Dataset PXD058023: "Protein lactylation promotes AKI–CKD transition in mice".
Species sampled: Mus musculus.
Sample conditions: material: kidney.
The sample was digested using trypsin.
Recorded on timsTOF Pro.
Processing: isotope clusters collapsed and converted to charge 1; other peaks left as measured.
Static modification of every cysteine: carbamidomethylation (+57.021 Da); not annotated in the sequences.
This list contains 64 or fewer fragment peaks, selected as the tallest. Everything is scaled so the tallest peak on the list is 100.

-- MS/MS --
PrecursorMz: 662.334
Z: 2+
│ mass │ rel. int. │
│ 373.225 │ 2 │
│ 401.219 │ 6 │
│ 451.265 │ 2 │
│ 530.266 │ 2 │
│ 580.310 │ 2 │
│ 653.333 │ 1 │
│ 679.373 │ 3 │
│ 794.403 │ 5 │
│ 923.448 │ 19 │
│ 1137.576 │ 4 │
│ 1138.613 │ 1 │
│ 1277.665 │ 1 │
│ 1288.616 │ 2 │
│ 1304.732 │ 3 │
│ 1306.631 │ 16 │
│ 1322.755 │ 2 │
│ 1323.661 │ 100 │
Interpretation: WK[hydroxyisobutyryl]EDVELYR (confidence 90%)
Molecular formula: C61H90N14O19; Monoisotopic mass: 1322.6507 Da; Source protein: Apolipoprotein A-I (Apoa1, Q00623); Position in protein: 131-139; Species: Mus musculus
Ion assignments:
1323.661	precursor+
923.448	y7+
401.219	b2+
794.403	y6+
1137.576	y8+
679.373	y5+
373.225	a2+
530.266	b3+
451.265	y3+
580.310	y4+
653.333	precursor-H2O++